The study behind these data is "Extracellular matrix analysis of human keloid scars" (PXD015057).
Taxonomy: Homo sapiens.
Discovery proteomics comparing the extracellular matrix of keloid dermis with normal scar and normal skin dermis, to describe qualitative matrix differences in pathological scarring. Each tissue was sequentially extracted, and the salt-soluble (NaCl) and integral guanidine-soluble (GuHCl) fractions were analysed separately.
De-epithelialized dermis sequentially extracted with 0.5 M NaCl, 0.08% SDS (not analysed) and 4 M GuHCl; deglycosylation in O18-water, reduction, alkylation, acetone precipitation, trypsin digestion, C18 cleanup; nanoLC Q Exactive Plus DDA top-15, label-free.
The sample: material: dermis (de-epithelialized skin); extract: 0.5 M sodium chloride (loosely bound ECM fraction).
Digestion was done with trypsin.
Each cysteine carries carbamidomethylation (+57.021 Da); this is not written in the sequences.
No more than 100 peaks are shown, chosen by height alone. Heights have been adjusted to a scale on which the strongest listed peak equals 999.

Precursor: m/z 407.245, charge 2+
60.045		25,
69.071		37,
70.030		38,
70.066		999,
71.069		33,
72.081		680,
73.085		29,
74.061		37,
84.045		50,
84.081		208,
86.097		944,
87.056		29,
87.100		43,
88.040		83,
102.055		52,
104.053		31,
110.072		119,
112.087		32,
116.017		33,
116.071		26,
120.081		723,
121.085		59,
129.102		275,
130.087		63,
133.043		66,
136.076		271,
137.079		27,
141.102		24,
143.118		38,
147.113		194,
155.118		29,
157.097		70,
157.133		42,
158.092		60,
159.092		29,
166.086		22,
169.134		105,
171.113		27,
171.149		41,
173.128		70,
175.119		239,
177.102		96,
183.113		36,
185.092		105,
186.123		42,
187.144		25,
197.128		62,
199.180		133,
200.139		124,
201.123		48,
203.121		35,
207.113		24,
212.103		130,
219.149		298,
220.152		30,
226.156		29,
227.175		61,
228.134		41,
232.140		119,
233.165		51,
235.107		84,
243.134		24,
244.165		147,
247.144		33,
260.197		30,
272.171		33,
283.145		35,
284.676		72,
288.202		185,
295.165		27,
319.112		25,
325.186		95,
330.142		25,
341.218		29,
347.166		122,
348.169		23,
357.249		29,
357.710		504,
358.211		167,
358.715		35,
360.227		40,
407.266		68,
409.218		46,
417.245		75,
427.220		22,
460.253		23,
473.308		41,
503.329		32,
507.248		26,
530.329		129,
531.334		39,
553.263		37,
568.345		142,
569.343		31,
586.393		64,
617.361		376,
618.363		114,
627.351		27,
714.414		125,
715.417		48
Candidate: VPSIELR
Estimated probability: 99%
Matched intensity: 52%; Order not fixed by the main ion series: none
Ion assignments:
70.066: imm P
86.097: imm L/I
72.081: imm V
357.710: y6++
617.361: y5
175.119: y1
288.202: y2
358.211: y6++ 13C
530.329: y4
714.414: y6
618.363: y5 13C
169.134: a2
185.092: int(PS)
417.245: y3
157.097: int(PS-CO)
173.128: int(SI-CO)
197.128: b2
158.092: y1-NH3
102.055: imm E
84.045: imm E-H2O
715.417: y6 13C
201.123: int(SI)
87.100: imm L/I 13C
531.334: y4 13C
183.113: int(SI-H2O)
358.715: y6++ 13C2
71.069: imm P 13C
112.087: imm R-NH3
73.085: imm V 13C
60.045: imm S
243.134: int(IE)
427.220: int(PSIE)